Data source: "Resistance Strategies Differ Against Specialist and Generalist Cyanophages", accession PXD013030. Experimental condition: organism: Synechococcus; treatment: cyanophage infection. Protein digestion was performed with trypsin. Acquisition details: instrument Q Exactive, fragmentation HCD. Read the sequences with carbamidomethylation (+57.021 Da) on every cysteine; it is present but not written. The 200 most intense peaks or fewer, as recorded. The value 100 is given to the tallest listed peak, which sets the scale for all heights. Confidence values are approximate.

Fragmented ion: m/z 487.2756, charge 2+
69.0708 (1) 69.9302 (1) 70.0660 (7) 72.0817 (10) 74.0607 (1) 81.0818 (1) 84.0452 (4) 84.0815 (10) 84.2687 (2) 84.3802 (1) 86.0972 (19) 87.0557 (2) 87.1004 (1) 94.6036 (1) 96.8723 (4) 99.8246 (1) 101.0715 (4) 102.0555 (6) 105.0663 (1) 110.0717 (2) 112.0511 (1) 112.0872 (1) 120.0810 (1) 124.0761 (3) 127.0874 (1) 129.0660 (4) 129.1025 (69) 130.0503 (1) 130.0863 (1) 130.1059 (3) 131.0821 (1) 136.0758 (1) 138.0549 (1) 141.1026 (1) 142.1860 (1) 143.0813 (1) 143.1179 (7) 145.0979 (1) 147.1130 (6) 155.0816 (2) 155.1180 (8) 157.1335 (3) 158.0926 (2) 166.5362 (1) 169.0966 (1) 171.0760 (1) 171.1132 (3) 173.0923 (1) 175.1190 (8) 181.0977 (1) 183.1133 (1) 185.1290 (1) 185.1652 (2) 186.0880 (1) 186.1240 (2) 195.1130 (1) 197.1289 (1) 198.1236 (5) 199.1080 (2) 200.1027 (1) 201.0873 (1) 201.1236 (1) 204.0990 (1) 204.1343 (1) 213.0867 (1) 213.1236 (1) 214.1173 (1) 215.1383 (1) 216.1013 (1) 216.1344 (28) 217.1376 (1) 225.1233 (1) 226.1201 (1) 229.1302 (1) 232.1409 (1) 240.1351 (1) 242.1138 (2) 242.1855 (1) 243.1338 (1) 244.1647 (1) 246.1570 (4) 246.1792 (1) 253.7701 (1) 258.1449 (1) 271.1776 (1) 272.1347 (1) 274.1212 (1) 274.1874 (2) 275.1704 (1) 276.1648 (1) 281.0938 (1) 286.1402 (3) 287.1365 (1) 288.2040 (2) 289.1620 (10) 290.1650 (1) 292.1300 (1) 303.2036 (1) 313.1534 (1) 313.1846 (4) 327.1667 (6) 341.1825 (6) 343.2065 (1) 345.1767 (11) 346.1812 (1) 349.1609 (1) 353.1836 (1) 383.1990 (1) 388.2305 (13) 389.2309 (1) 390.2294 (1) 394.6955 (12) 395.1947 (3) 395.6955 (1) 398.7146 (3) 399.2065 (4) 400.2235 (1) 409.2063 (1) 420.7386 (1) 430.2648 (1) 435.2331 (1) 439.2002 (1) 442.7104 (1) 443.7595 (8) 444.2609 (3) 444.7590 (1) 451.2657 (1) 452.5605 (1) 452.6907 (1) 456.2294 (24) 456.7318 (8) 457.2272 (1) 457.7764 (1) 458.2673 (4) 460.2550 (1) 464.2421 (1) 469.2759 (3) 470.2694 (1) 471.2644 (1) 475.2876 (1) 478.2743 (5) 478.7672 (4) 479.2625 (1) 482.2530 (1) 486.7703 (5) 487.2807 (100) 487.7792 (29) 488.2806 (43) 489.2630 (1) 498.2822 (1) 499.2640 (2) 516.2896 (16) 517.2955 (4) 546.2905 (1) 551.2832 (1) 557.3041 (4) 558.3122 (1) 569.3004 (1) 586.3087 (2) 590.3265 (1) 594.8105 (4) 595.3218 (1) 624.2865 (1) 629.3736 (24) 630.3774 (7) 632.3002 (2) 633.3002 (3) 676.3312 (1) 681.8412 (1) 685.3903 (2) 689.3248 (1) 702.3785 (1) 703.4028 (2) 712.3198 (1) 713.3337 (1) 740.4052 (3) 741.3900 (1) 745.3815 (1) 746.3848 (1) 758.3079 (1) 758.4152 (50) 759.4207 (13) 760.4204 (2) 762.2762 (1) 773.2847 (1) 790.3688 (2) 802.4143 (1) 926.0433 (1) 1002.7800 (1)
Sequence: SKELQVGGR
Chance of being right: 0.99
Could also be: -
Modified residues: none; Formula: C40H72N14O14; Mass error: +1.4 ppm; Explained intensity: 38%; Bonds covered: 8 of 8; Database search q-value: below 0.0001; Observed mass: 972.537 Da; Stretches of unproven order: none
Assignments: {"72.0817": "immonium V", "84.0452": "immonium E-H2O", "84.0815": "immonium K-NH3", "86.0972": "immonium L/I", "87.1004": "immonium L/I iso1", "101.0715": "immonium Q", "102.0555": "immonium E", "112.0872": "immonium R-NH3", "158.0926": "y1-NH3", "175.1190": "y1", "198.1236": "b2-H2O", "199.1080": "b2-NH3", "214.1173": "internal VGG", "215.1383": "internal EL-CO", "216.1344": "b2", "217.1376": "b2 iso1", "225.1233": "internal EL-H2O", "232.1409": "y2", "240.1351": "internal KE-H2O", "243.1338": "internal EL", "258.1449": "internal KE", "272.1347": "y3-NH3", "289.1620": "y3", "290.1650": "y3 iso1", "327.1667": "b3-H2O", "345.1767": "b3", "346.1812": "b3 iso1", "388.2305": "y4", "389.2309": "y4 iso1", "400.2235": "b8²⁺", "443.7595": "y8²⁺", "444.2609": "y8²⁺ iso1", "444.7590": "y8²⁺ iso2", "478.2743": "precursor-H2O²⁺", "478.7672": "precursor-NH3²⁺", "499.2640": "y5-NH3", "516.2896": "y5", "517.2955": "y5 iso1", "629.3736": "y6", "630.3774": "y6 iso1", "685.3903": "b6", "740.4052": "y7-H2O", "741.3900": "y7-NH3", "758.4152": "y7", "759.4207": "y7 iso1", "760.4204": "y7 iso2"}